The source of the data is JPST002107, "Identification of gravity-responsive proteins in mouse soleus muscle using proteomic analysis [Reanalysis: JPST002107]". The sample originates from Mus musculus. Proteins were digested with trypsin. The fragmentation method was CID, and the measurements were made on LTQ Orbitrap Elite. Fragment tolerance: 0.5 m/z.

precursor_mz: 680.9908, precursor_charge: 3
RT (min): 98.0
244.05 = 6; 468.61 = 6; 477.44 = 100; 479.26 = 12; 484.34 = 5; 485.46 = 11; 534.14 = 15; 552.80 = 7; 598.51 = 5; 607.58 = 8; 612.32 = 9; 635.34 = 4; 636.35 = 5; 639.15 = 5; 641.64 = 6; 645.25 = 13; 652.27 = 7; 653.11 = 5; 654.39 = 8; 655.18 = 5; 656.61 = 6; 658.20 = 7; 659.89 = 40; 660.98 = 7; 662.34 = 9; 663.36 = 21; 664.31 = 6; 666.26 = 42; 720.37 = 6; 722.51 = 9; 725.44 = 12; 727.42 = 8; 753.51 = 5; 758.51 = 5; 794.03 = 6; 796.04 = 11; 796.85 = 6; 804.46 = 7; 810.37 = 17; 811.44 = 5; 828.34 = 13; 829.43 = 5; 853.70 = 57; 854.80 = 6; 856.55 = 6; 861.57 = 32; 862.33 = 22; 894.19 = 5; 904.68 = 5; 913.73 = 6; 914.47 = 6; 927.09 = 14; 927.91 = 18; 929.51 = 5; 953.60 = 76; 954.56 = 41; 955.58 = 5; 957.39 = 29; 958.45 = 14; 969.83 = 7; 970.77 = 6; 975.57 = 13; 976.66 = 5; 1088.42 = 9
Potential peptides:
1. [Carbamidomethyl]-MM[Oxidation]DFETFLPMLQHISK	0.80
Precursor neutral mass: 2039.951 Da
Peak annotations: y4 at 484.34; y5 at 612.32; y6 at 725.44; y7 at 856.55; y8 at 953.60; y8++ at 477.44; y9++ at 534.14; y10++ at 607.58; y12++ at 722.51; y13++ at 796.04; y14++ at 853.70; y15++ at 927.09; b6 at 828.34; b8 at 1088.42; b14++ at 904.68; b6-H2O at 810.37; b7-H2O at 957.39; b6-H2O 13C at 811.44; b6 13C at 829.43; y8 13C at 954.56; b7-H2O 13C at 958.45